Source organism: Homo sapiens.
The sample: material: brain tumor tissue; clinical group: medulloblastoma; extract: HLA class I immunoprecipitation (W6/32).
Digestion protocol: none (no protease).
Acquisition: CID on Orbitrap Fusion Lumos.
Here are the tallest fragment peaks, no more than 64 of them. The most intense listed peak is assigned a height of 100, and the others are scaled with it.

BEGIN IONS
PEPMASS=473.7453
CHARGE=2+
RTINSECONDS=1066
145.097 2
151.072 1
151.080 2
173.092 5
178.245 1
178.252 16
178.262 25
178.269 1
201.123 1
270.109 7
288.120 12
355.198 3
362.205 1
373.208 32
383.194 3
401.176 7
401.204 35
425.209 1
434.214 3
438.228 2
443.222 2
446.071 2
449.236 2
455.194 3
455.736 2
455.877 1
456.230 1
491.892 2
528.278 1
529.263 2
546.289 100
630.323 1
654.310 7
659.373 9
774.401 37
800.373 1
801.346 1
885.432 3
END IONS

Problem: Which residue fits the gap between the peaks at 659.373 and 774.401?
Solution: With a residue mass of 115.027, aspartate (D) matches the gap of 115.028.

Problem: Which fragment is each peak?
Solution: a2+ at 145.097, b2+ at 173.092, b3-H2O+ at 270.109, b3+ at 288.120, y3+ at 362.205, a4+ at 373.208, b4-H2O+ at 383.194, b4+ at 401.204, y8++ at 438.228, y4+ at 449.236, y5-H2O+ at 528.278, y5-NH3+ at 529.263, y5+ at 546.289, b7-H2O+ at 654.310, y6+ at 659.373, y7+ at 774.401, b8+ at 800.373

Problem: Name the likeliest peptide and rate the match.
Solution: ATDIPSSQK
How sure: almost certain, 99%

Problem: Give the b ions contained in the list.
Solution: b2, b3, b4 and b8.

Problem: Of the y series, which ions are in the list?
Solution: y3, y4, y5, y6, y7 and y8.

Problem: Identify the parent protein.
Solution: Adenomatous polyposis coli protein (APC, P25054), residues 1184 to 1192.

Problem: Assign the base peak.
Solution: m/z: 546.289 | Ion: y5+ | Description: the last 5 residues (PSSQK), charge 1+